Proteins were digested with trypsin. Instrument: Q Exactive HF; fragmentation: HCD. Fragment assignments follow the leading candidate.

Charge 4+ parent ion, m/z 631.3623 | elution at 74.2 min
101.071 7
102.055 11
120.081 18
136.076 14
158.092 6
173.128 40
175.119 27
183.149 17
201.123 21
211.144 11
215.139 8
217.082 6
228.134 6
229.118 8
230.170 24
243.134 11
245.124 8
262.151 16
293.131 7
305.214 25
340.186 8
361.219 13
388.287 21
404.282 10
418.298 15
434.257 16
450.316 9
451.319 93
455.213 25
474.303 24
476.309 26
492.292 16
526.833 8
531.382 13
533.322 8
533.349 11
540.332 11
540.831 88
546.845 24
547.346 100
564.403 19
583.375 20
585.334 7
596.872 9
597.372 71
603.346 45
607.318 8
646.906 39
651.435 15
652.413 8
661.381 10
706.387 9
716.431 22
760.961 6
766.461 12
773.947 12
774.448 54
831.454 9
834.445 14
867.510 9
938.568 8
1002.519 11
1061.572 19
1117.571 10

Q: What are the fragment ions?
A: 175.12 is y1 +R | 262.15 is y2 +S | 361.22 is y3 +V | 474.30 is y4 +L | 603.35 is y5 +E | 716.43 is y6 +I | 831.45 is y7 +D | 1002.52 is y9 +GN | 404.28 is b1 +[TMTpro]-V | 476.31 is b3++ +K[TMTpro]D | 540.83 is b4++ +E | 597.37 is b5++ +I | 646.91 is b6++ +V | 760.96 is b8++ +LD | 158.09 is y1-NH3 | 245.12 is y2-NH3 | 585.33 is y5-H2O | 102.06 is immonium E | 305.21 is tag ion

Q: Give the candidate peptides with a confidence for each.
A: [TMTpro]-VK[TMTpro]DEIVLDGNDIELVSR 99%

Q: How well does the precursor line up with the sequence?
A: -1.9 ppm, based on a calculated m/z of 631.3635.